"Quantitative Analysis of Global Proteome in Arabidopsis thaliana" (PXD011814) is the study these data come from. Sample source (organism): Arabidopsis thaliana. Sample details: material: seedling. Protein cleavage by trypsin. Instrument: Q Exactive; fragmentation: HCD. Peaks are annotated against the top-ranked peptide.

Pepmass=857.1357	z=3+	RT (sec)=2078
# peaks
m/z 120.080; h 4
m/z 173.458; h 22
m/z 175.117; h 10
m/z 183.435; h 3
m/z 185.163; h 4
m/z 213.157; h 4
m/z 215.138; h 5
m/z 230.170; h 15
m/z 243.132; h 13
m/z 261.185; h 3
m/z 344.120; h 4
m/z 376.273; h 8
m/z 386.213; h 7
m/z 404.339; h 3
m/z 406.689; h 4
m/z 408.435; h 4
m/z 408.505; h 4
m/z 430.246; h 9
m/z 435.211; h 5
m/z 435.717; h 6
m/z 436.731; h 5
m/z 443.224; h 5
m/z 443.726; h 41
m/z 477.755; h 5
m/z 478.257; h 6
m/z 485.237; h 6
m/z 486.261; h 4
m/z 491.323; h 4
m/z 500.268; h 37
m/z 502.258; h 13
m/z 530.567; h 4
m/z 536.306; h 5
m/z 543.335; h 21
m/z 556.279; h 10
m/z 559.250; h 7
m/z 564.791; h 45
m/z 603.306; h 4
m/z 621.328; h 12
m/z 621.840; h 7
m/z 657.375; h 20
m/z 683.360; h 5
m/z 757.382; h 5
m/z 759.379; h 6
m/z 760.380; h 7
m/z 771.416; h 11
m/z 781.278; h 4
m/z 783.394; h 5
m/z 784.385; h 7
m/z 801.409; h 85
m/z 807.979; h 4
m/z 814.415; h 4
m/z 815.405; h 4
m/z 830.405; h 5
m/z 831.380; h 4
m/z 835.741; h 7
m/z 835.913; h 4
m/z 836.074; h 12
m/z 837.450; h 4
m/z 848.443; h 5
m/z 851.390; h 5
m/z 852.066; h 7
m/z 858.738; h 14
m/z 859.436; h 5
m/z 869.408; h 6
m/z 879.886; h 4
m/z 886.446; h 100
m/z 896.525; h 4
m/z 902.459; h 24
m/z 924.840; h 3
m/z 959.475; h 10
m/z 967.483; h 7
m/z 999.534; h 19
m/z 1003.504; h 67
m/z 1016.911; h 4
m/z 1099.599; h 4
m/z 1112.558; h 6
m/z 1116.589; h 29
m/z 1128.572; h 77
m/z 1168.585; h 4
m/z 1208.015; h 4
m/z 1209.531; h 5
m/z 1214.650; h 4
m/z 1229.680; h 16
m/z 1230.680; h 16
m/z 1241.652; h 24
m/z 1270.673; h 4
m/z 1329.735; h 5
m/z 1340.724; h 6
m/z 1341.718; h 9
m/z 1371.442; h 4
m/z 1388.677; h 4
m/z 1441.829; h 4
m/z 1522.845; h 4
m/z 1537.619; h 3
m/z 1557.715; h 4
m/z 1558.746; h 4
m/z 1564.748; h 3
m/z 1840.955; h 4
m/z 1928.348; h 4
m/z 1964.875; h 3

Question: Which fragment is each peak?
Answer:
886.446 b6
801.409 y7
1128.572 b8
1003.504 y9
1116.589 y10
902.459 y8
1241.652 b9
543.335 b3
657.375 b4
999.534 b7
1230.680 y11 M+1
1229.680 y11
230.170 tag ion
502.258 y4
243.132 internal IE
771.416 b5
175.117 y1
1341.718 b10 M+1
430.246 b2
784.385 y7-NH3
1340.724 b10
485.237 y4-NH3
869.408 b6-NH3
443.224 y8-NH3 2+
215.138 internal LT
783.394 y7-H2O
344.120 internal NND
213.157 internal LV
185.163 internal LV-CO
1441.829 y13
603.306 y5

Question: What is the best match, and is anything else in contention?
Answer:
1. [+229.1629]-EALNNDIELVLLTTPTTPTER - secure